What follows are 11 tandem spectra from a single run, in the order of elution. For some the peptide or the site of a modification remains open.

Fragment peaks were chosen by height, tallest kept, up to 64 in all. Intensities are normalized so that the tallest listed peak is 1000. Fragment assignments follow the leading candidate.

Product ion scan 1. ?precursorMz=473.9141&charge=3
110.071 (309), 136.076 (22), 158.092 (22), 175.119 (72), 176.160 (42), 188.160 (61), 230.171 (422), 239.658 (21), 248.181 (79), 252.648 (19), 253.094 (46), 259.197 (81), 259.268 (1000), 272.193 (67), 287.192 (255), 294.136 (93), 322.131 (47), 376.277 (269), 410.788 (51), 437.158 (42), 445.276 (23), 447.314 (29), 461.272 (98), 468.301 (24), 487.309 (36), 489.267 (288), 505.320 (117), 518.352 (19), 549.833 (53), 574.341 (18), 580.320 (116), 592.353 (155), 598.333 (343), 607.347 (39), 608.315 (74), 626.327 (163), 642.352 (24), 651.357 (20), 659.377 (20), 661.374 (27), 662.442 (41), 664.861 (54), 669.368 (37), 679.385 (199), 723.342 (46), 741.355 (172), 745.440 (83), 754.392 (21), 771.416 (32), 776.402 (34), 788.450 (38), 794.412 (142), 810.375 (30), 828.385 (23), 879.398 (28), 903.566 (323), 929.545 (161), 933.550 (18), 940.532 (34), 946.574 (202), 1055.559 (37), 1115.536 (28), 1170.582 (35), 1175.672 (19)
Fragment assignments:
imm(H) 110.071
cleaved tag 230.171
internal HD 253.094
a1 259.197
b1 287.192
y1 376.277
a2 461.272
y2-H2O 487.309
b2 489.267
y2 505.320
y3-H2O 574.341
y3 592.353
a3 598.333
b3-H2O 608.315
b3 626.327
y4-H2O 661.374
y4 679.385
b4-H2O 723.342
b4 741.355
y5-H2O 776.402
y5 794.412
b5-H2O 810.375
b5 828.385
y7-H2O 1115.536
Likeliest peptide: [TMT6plex]-GW[Oxidation]HDSSEK[TMT6plex] (prob. 0.90)
Precursor mass error: +0.6 ppm
Source protein: Alkyl hydroperoxide reductase C (ahpC, P80239)
Position in protein: 81-88
Taxon: Bacillus subtilis
Measured neutral mass: 1418.720 Da

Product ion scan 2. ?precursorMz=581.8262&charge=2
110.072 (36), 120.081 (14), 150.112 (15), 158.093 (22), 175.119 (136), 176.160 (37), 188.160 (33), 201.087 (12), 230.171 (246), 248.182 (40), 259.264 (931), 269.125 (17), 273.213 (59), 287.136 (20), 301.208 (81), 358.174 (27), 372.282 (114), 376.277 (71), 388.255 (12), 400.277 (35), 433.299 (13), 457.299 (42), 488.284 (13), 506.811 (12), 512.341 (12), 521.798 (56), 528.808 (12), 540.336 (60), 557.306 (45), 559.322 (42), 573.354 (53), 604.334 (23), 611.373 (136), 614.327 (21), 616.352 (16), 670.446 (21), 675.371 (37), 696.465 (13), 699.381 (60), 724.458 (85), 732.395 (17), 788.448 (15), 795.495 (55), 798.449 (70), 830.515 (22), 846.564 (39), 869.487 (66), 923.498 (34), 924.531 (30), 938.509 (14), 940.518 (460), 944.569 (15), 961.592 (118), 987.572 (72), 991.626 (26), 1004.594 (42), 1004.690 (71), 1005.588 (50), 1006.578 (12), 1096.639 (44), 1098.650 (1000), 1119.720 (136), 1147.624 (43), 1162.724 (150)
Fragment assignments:
y1-NH3 158.093
y1 175.119
cleaved tag 230.171
a1 273.213
y2-NH3 287.136
b1 301.208
y3-NH3 358.174
a2 372.282
b2 400.277
b3 457.299
y4 488.284
b4-CH4SO 540.336
y5 559.322
b4 604.334
b5-CH4SO 611.373
b5 675.371
y7-CH4SO 699.381
b6-CH4SO 724.458
b6 788.448
b7-CH4SO 795.495
y8-CH4SO 798.449
b8-CH4SO 924.531
Likeliest peptide: [TMT6plex]-AVGM[Oxidation]AIAER (prob. 0.90)
Precursor mass error: -0.0 ppm
Source protein: Transketolase (tkt, P45694)
Position in protein: 124-132
Taxon: Bacillus subtilis
Measured neutral mass: 1161.638 Da

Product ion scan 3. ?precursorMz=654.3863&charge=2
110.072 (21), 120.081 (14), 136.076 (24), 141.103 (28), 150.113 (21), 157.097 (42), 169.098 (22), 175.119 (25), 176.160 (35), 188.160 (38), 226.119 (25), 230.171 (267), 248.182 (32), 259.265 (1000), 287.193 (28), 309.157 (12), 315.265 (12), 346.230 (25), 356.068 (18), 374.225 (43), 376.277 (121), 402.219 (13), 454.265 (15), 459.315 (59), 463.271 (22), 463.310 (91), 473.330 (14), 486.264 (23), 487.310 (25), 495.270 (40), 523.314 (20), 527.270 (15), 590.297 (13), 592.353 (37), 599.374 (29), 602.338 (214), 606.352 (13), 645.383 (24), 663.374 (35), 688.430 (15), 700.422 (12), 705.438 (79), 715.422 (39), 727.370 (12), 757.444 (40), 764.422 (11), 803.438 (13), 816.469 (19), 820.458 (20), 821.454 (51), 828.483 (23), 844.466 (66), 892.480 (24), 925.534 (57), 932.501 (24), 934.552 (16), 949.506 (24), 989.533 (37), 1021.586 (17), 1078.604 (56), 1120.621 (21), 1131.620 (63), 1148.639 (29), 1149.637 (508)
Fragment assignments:
cleaved tag 230.171
b1 287.193
a2 346.230
b2 374.225
y1 376.277
y5-NH3^2+ 402.219
a3 459.315
y2 463.310
b3 487.310
y3 592.353
b4 602.338
y4 705.438
b5 715.422
y5-NH3 803.438
a6 816.469
y5 820.458
b6 844.466
Likeliest peptide: [TMT6plex]-GSLDLESK[TMT6plex] via the M+1 peak (prob. 0.99)
Source protein: Peptide chain release factor 2 (prfB, P28367)
Position in protein: 22-29
Taxon: Bacillus subtilis
Measured neutral mass: 1306.758 Da (M+1 peak)

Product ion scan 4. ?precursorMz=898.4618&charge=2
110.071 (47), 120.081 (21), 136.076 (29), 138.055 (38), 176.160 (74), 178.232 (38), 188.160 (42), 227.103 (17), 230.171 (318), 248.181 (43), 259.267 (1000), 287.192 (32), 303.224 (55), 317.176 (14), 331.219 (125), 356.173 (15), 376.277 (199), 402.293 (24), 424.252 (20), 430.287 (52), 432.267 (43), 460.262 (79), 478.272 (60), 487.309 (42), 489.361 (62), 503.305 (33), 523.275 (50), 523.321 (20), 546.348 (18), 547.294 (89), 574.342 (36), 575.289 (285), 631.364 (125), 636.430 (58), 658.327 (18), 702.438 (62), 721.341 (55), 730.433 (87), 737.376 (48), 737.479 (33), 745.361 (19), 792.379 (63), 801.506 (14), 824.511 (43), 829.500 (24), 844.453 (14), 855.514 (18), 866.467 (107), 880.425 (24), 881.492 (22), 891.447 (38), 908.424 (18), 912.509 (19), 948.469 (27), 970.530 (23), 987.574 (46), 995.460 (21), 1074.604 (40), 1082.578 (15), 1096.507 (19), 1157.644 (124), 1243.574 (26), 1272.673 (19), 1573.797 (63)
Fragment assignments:
imm(F) 120.081
imm(Y) 136.076
cleaved tag 230.171
a1 303.224
b1 331.219
y1 376.277
a2 432.267
b2 460.262
y2 489.361
a3 547.294
b3 575.289
y3 636.430
b4-CH4SO 658.327
y4 737.479
b5-CH4SO 745.361
y5 824.511
precursor-CH4SO^2+ 866.467
b6-CH4SO 908.424
y6 987.574
b7-CH4SO 995.460
y7 1074.604
b8-CH4SO 1096.507
y8-CH4SO 1157.644
b9-CH4SO 1243.574
y9-CH4SO 1272.673
Likeliest peptide: [TMT6plex]-TEN[Deamidated]M[Oxidation]SYSTFIK[TMT6plex] (prob. 0.98)
Precursor mass error: -1.4 ppm
Source protein: ATP-dependent zinc metalloprotease FtsH (ftsH, P37476)
Position in protein: 32-42
Taxon: Bacillus subtilis
Measured neutral mass: 1794.909 Da

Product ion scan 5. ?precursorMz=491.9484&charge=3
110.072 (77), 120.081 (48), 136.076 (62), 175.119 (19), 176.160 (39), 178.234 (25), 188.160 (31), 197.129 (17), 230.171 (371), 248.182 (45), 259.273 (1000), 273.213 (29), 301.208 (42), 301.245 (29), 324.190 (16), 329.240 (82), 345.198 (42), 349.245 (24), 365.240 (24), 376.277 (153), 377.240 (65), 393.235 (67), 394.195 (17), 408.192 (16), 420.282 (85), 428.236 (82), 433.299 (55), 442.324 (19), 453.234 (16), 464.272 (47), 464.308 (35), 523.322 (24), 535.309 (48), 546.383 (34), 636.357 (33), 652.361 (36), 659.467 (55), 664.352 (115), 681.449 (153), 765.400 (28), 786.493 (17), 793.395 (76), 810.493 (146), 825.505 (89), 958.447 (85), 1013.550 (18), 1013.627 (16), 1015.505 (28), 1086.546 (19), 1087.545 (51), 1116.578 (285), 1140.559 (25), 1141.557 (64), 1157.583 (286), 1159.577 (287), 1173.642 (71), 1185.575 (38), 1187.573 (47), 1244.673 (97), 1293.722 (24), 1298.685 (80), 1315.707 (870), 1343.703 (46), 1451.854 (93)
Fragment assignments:
imm(Y) 136.076
cleaved tag 230.171
a1 273.213
b1 301.208
y1 376.277
y2 433.299
b2 464.272
b3 535.309
y3 546.383
a4 636.357
y4 659.467
b4 664.352
y5 810.493
y8 1173.642
Likeliest peptide: [TMT6plex]-AYAEELLGK[TMT6plex] with a sodium ion in place of a proton (+21.982 Da) (unlocalised) (prob. 0.40)
Measured neutral mass: 1472.823 Da

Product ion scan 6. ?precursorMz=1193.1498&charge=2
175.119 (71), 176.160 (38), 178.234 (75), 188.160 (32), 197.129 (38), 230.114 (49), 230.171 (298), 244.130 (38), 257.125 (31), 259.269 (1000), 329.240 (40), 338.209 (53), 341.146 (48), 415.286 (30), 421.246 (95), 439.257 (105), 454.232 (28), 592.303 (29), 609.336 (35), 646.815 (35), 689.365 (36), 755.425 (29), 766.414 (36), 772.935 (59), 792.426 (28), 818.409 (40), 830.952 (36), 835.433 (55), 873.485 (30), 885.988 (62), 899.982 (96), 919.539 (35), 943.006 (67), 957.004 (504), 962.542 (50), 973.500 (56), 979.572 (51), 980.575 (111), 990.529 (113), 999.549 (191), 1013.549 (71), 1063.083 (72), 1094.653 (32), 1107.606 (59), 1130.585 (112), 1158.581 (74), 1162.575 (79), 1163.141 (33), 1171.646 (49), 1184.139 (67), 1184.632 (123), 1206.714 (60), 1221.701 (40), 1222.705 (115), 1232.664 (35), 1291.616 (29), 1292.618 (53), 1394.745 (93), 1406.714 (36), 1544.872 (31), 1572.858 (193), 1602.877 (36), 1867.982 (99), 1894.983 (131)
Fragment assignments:
y1 175.119
cleaved tag 230.171
b1 329.240
y9-NH3 962.542
b6-NH3 973.500
y9 979.572
y9 13C 980.575
b6 990.529
b8 1162.575
y11 1221.701
y11 13C 1222.705
b9 1291.616
b9 13C 1292.618
Likeliest peptide: [TMT6plex]-VFNREDGDELPPGVNQLVR via the M+2 peak (prob. 0.75)
Measured neutral mass: 2384.285 Da (M+2 peak)

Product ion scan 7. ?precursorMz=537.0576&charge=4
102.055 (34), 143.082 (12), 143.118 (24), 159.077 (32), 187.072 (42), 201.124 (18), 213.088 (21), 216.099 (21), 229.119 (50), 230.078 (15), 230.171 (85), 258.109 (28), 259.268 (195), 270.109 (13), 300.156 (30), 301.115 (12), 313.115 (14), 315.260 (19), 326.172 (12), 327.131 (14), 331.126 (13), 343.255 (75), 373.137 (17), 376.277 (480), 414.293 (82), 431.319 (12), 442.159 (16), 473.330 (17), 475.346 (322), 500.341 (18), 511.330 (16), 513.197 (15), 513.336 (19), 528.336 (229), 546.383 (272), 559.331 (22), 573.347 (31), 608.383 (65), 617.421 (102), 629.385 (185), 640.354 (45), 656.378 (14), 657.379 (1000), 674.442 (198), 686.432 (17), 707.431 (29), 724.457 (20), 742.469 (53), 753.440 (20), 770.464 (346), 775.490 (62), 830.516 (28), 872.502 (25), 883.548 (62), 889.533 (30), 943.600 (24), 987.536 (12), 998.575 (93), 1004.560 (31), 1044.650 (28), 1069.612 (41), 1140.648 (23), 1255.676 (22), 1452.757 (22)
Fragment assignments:
imm(E) 102.055
internal AA 143.082
internal TG 159.077
internal DA 187.072
internal LD-CO 201.124
internal NT 216.099
internal LD 229.119
internal N[Deamidated]N 230.078
cleaved tag 230.171
internal DAA 258.109
internal LDA 300.156
internal AN[Deamidated]N 301.115
internal N[Deamidated]NT-H2O 313.115
a1 315.260
internal N[Deamidated]NT 331.126
b1 343.255
internal DAAN[Deamidated] 373.137
y1 376.277
b2 414.293
y2 475.346
a3 500.341
b3 528.336
y3 546.383
y4 617.421
a4 629.385
b4-NH3 640.354
b4 657.379
y5 674.442
a5 742.469
b5-NH3 753.440
b5 770.464
y6 775.490
y7-NH3 872.502
b6 883.548
y7 889.533
y8-NH3 987.536
b7 998.575
y8 1004.560
b8 1069.612
b9 1140.648
b10 1255.676
b12-H2O 1452.757
Likeliest peptide: [TMT6plex]-LANEILDAAN[Deamidated]NTGAAVK[TMT6plex] via the M+1 peak (prob. 0.85)
Source protein: Small ribosomal subunit protein uS7 (rpsG, P21469)
Position in protein: 120-136
Taxon: Bacillus subtilis
Measured neutral mass: 2144.201 Da (M+1 peak)

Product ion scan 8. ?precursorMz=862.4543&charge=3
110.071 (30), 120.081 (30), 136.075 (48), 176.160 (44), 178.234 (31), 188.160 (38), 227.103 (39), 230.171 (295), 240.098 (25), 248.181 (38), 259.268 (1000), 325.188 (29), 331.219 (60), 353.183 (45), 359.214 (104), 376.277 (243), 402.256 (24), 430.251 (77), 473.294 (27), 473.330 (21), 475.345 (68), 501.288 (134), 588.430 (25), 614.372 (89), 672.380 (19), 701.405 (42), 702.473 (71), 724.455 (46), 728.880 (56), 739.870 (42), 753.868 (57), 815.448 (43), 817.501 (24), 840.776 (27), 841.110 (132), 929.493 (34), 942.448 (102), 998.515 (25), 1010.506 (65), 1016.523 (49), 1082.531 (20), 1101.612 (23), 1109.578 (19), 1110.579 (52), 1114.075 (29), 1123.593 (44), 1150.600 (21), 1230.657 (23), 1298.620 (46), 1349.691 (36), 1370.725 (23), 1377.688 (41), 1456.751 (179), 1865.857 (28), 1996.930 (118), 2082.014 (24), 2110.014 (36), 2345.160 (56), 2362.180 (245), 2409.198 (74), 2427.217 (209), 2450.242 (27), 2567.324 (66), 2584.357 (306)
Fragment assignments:
imm(Y) 136.075
cleaved tag 230.171
a1 331.219
b1 359.214
y1 376.277
a2 402.256
b2 430.251
a3 473.294
y2 475.345
b3 501.288
y3 588.430
b4 614.372
b5 701.405
y4 702.473
y10^2+ 728.880
b6 815.448
y5 817.501
b7 929.493
b8-H2O 998.515
b8 1016.523
y18^2+ 1114.075
y8 1230.657
y10 1456.751
Likeliest peptide: [TMT6plex]-EAALSNNSIPEEVYDNLVK[TMT6plex] + a sodium ion in place of a proton (+21.982 Da) (site open) (prob. 0.90)
Source protein: Oligopeptidase PepF (pepF, O31605)
Position in protein: 323-341
Taxon: Bacillus subtilis
Measured neutral mass: 2584.341 Da

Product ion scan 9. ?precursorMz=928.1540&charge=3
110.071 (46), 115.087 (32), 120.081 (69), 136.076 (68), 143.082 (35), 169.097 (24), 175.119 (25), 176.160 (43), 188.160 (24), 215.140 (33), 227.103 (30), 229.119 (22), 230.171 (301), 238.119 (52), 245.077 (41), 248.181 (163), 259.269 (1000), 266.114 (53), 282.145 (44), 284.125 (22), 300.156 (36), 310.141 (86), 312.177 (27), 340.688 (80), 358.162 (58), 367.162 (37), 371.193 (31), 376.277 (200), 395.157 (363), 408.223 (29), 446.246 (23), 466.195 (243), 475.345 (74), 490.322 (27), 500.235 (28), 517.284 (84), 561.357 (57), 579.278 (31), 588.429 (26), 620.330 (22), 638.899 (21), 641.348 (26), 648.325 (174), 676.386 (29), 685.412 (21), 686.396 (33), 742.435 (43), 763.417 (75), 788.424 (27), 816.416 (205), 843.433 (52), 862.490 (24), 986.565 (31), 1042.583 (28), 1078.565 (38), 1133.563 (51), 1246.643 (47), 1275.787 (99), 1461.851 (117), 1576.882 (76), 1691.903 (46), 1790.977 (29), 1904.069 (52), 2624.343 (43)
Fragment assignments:
imm(F) 120.081
cleaved tag 230.171
y1 376.277
b2 446.246
y2 490.322
b3 517.284
y3 561.357
a4 620.330
b4 648.325
y4 676.386
y5 763.417
a6 788.424
b6 816.416
y6 862.490
b8 1042.583
y8 1078.565
Likeliest peptide: [TMT6plex]-ESAMPALLTENGFIDTVSDANK[TMT6plex] via the M+1 peak (prob. 0.85) / [TMT6plex]-ESAMPALLTEN[Deamidated]GFIDTVSDANK[TMT6plex] (prob. 0.10)
A deamidated peptide is hard to tell from a heavier isotope of the unmodified one.
Source protein: Sporulation-specific N-acetylmuramoyl-L-alanine amidase (cwlC, Q06320)
Position in protein: 132-153
Taxon: Bacillus subtilis
Measured neutral mass: 2781.440 Da (M+1 peak)

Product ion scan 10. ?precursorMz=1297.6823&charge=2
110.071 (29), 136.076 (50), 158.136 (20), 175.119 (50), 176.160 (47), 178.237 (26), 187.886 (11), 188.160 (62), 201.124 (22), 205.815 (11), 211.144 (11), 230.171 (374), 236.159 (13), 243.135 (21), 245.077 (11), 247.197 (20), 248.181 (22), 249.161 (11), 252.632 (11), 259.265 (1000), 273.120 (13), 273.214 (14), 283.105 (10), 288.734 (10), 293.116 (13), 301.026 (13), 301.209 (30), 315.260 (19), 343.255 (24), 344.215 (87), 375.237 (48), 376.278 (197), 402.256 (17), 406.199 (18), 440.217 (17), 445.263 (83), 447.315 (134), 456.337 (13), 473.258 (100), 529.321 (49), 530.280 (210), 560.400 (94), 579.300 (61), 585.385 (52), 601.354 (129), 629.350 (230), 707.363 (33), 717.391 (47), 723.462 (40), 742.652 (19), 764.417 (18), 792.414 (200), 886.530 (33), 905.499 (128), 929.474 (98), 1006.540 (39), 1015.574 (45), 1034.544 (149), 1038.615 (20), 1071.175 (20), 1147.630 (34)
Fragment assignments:
imm(Y) 136.076
cleaved tag 230.171
internal LE 243.135
internal DE 245.077
internal EY 293.116
b1 344.215
y1 376.278
internal YLE 406.199
internal YYL 440.217
a2 445.263
y2 447.315
b2 473.258
b3 530.280
y3 560.400
a4 601.354
b4 629.350
y4 723.462
a5 764.417
b5 792.414
y5 886.530
b6 905.499
a7 1006.540
y6 1015.574
b7 1034.544
b8 1147.630
Likeliest peptide: [TMT6plex]-NEGVYLELESVDEYYLAK[TMT6plex] via the M+2 peak (prob. 0.99)
Source protein: Inner spore coat protein H (cotH, Q45535)
Position in protein: 120-137
Taxon: Bacillus subtilis
Measured neutral mass: 2593.350 Da (M+2 peak)

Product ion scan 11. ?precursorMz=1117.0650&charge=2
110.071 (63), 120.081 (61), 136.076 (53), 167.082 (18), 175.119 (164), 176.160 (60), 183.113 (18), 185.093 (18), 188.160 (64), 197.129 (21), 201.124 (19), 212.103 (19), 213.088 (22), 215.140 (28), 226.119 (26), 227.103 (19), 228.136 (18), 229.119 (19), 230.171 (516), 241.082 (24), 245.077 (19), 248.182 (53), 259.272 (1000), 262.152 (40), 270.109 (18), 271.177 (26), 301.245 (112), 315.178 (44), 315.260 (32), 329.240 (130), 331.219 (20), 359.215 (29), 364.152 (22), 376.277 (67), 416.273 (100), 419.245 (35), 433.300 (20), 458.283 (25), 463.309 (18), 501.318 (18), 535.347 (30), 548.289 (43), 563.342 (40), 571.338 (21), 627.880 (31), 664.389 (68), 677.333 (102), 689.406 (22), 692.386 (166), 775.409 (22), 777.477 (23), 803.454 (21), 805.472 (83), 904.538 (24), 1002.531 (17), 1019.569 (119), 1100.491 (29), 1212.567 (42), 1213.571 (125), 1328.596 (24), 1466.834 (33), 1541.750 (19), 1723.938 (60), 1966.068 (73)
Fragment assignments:
imm(F) 120.081
imm(Y) 136.076
y1 175.119
cleaved tag 230.171
y2-NH3 271.177
a1 301.245
b1 329.240
internal SFE 364.152
b2 416.273
y3 419.245
a3 535.347
y4 548.289
b3 563.342
a4 664.389
y5 677.333
b4 692.386
a5 777.477
b5 805.472
b6 904.538
b7 1019.569
y10 1212.567
y10 13C 1213.571
Likeliest peptide: [TMT6plex]-VSFEIVDLYGSDEEMLR via the M+2 peak (prob. 0.99)
Source protein: Surfactin synthase subunit 2 (srfAB, Q04747)
Position in protein: 3195-3211
Taxon: Bacillus subtilis
Measured neutral mass: 2232.115 Da (M+2 peak)

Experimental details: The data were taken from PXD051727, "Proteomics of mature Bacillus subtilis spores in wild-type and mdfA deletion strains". The sample derives from Bacillus subtilis PY79. Experimental condition: strain: PY79; material: mature spores; extract: high pH reversed-phase peptide fraction; fraction: 3. Digested with trypsin. Acquired on Orbitrap Fusion.